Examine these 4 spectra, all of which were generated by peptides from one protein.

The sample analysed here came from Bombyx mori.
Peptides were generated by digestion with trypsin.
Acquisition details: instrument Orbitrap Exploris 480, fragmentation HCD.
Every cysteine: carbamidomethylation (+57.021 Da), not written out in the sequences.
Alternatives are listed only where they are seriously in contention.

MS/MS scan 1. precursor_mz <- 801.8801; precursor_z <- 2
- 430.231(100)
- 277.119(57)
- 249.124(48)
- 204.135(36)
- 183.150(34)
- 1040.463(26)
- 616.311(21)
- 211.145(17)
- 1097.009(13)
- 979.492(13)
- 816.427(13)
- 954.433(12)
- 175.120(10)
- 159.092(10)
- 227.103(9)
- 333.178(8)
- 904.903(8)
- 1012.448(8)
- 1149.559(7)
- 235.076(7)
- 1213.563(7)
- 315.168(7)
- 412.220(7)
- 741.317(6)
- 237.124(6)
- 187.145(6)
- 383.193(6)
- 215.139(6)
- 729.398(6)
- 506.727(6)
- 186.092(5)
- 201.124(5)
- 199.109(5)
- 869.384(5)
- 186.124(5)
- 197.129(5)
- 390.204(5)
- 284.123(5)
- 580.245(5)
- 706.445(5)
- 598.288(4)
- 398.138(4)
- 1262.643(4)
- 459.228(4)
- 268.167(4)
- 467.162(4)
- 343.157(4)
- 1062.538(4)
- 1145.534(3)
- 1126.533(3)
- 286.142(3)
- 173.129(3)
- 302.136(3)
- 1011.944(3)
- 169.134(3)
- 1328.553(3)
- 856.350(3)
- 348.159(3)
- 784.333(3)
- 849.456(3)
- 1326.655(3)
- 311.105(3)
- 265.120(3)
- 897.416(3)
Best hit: FELSM(+15.99)YSLWPEGK, 0.99
Fragment ions:
430.231 → y4+
277.119 → b2+
249.124 → a2+
204.135 → y2+
616.311 → y5+
979.492 → y8+
816.427 → y7+
159.092 → imm W
227.103 → internal-PE
333.178 → y3+
1149.559 → y10-CH4SO+
235.076 → internal-SM(+15.99)
1213.563 → y10+
315.168 → y3-H2O+
412.220 → y4-H2O+
729.398 → y6+
201.124 → internal-LS
199.109 → internal-PE-CO
186.124 → y2-H2O+
390.204 → b3+
284.123 → internal-PEG
398.138 → internal-SM(+15.99)Y
1262.643 → y11-CH4SO+
459.228 → b4-H2O+
1126.533 → y9+
173.129 → internal-LS-CO
856.350 → b7-H2O+
348.159 → internal-LSM(+15.99)
1326.655 → y11+
311.105 → internal-M(+15.99)Y

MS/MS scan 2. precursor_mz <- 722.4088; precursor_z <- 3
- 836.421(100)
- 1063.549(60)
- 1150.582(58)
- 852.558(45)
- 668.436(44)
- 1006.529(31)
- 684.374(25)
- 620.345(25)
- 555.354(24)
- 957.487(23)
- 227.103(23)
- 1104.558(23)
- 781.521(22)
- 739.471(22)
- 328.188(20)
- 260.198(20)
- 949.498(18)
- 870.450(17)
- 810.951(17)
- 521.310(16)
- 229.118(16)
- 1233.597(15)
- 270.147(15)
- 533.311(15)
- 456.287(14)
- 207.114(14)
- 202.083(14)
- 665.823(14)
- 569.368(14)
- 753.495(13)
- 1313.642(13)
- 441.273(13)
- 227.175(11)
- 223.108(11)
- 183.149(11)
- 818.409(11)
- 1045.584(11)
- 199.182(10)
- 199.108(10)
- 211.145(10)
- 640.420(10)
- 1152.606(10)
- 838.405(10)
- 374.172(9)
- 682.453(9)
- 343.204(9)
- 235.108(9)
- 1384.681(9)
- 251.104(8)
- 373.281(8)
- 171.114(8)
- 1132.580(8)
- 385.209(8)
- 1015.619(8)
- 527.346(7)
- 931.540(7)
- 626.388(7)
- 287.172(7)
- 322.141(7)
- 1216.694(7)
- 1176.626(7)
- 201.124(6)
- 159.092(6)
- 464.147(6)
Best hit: VKDLVILAYSGGLDTSCILK, 0.90
Fragment ions:
836.421 → y7+
1063.549 → y10+
1150.582 → y11+
852.558 → b8+
668.436 → b6+
1006.529 → y9+
620.345 → y5+
555.354 → b5+
781.521 → b7+
328.188 → internal-DLV
260.198 → y2+
949.498 → y8+
229.118 → internal-DL
533.311 → y4+
456.287 → b4+
207.114 → internal-AY-CO
202.083 → internal-SGG
1313.642 → y12+
441.273 → internal-DLVI
227.175 → internal-IL
223.108 → internal-YS-CO
818.409 → y7-H2O+
199.182 → internal-IL-CO
211.145 → b2-NH3+
235.108 → internal-AY
1384.681 → y13+
251.104 → internal-YS
373.281 → y3+
171.114 → internal-GL
1132.580 → y11-H2O+
1015.619 → b9+
322.141 → internal-AYS
1216.694 → b12+
201.124 → internal-DL-CO
464.147 → internal-DTSC

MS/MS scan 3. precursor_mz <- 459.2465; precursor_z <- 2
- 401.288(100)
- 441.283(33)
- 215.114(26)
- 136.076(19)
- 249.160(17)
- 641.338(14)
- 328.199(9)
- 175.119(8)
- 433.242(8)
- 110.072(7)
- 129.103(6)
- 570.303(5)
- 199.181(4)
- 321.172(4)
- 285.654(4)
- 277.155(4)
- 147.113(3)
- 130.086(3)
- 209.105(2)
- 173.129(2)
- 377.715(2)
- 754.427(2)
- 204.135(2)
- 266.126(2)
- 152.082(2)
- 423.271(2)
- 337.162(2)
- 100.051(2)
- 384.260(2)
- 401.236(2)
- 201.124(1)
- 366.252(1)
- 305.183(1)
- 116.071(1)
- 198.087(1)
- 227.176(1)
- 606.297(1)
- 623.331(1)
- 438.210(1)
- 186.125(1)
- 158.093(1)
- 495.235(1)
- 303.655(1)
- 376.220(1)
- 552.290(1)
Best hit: YIAHGATGK, 0.99
Fragment ions:
136.076 → imm Y
249.160 → a2+
641.338 → y7+
433.242 → y5+
110.072 → imm H
129.103 → y1-H2O+
570.303 → y6+
321.172 → y7++
285.654 → y6++
277.155 → b2+
147.113 → y1+
130.086 → y1-NH3+
377.715 → y8++
754.427 → y8+
204.135 → y2+
266.126 → internal-AHG
337.162 → internal-AHGA
305.183 → y3+
623.331 → y7-H2O+
186.125 → y2-H2O+
376.220 → y4+
552.290 → y6-H2O+

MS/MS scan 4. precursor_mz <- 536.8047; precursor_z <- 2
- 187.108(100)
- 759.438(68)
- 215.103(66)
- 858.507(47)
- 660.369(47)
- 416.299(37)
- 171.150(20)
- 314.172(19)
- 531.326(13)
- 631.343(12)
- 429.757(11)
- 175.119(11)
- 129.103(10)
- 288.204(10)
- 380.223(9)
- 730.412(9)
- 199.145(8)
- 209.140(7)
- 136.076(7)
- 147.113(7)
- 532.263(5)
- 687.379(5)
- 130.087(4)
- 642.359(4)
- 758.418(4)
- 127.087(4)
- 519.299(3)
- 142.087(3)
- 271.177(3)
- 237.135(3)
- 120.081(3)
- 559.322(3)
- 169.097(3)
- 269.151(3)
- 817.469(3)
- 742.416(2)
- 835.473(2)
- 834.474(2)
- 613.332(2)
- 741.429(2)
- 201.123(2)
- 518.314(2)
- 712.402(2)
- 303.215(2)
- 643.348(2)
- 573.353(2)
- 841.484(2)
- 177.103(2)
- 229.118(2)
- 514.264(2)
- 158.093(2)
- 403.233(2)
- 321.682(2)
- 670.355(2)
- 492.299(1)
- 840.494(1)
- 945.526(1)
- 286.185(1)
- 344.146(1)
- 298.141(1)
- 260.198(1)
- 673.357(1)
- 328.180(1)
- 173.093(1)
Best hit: DVVVEDLRK, 0.99
Fragment ions:
187.108 → a2+
759.438 → y6+
215.103 → b2+
858.507 → y7+
660.369 → y5+
416.299 → y3+
171.150 → internal-VV-CO
314.172 → b3+
531.326 → y4+
429.757 → y7++
129.103 → y1-H2O+
380.223 → y6++
199.145 → internal-VV
147.113 → y1+
130.087 → y1-NH3+
642.359 → y5-H2O+
742.416 → y6-NH3+
741.429 → y6-H2O+
201.123 → internal-VE-CO
303.215 → y2+
643.348 → y5-NH3+
841.484 → y7-NH3+
229.118 → internal-VE
514.264 → internal-EDLR
321.682 → y5-H2O++
840.494 → y7-H2O+
286.185 → y2-NH3+
344.146 → internal-VED

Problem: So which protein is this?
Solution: Argininosuccinate synthase (A0A8R1WIF6).

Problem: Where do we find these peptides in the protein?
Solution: VKDLVILAYSGGLDTSCILK (2-21), DVVVEDLRK (57-65), YIAHGATGK (112-120), FELSMYSLWPEGK (127-139).

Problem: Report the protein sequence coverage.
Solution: 12% coverage, from 51 of 411 residues.